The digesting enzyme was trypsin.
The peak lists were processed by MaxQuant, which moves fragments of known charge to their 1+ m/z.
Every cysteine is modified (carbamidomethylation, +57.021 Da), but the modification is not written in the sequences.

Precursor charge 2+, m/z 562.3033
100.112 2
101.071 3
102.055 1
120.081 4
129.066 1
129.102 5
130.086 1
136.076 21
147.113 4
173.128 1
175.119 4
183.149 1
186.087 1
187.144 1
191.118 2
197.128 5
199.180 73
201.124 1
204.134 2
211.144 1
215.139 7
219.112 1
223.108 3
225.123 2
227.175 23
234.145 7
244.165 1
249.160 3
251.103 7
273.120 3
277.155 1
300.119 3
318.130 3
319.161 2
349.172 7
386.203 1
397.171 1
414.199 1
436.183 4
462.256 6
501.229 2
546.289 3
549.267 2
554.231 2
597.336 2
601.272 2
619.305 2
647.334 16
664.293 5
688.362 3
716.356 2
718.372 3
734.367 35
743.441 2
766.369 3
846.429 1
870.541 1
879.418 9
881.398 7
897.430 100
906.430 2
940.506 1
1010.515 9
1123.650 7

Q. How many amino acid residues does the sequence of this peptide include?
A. The peptide is 10 residues long.

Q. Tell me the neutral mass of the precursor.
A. In daltons, 1122.592, from (m/z − 1.00728) × 2.

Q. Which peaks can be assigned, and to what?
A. immonium Q (101.071); y1-H2O (129.102); y1-NH3 (130.086); immonium Y (136.076); y1 (147.113); int GQ (186.087); a2 (199.180); int YS-CO (223.108); b2 (227.175); y2 (234.145); int IY-CO (249.160); int YS (251.103); int SGQ (273.120); int IY (277.155); y3 (349.172); int SGQL (386.203); int GQLD (414.199); int YSGQ (436.183); y4 (462.256); y6 (647.334); y7-H2O (716.356); y7 (734.367); y8-H2O (879.418); y8 (897.430); y9 (1010.515)

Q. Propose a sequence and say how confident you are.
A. LIYSGQLDSK, confident